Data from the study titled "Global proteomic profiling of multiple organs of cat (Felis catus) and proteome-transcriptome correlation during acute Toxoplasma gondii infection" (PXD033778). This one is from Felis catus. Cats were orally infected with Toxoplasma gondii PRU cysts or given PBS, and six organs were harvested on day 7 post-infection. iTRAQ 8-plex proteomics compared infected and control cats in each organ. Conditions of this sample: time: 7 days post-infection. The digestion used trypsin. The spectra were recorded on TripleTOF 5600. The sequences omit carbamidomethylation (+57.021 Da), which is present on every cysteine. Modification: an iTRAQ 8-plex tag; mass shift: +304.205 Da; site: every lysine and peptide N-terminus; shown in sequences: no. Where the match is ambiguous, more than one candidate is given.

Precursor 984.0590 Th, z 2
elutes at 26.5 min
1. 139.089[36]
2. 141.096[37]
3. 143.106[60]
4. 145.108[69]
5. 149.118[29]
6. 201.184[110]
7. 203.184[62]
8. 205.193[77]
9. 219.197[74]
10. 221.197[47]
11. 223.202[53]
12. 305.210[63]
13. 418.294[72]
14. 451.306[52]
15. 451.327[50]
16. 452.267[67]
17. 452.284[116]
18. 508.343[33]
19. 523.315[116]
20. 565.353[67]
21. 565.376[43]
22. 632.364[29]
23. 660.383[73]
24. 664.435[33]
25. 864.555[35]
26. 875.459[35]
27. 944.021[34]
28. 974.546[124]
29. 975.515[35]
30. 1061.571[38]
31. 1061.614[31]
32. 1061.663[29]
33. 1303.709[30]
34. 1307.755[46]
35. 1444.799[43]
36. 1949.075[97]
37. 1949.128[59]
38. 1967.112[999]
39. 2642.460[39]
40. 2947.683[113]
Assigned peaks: y1 at 451.327, y2 at 565.353, y3 at 664.435, y5 at 864.555, y9 at 1307.755, y10 at 1444.799, b1 at 452.284, b2 at 523.315, b3 at 660.383, b5 at 875.459, b6 at 974.546, b9 at 1303.709
Putative IDs:
1. FAHTNVESLVNK (secure)
Modifications: only the fixed ones; Elemental formula: C74[13C]14H143N23[15N]2O25; Monoisotopic mass: 1966.1097 Da; Share of listed intensity explained: 24%; Cleavages seen: 9 of 11; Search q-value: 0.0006; Protein: Protein disulfide-isomerase (PDIA3, A0ABI8ACP4); Position in protein: 184-195; Observed mass: 1966.103 Da; Order not shown by the fragments: T4-N5, S8-L9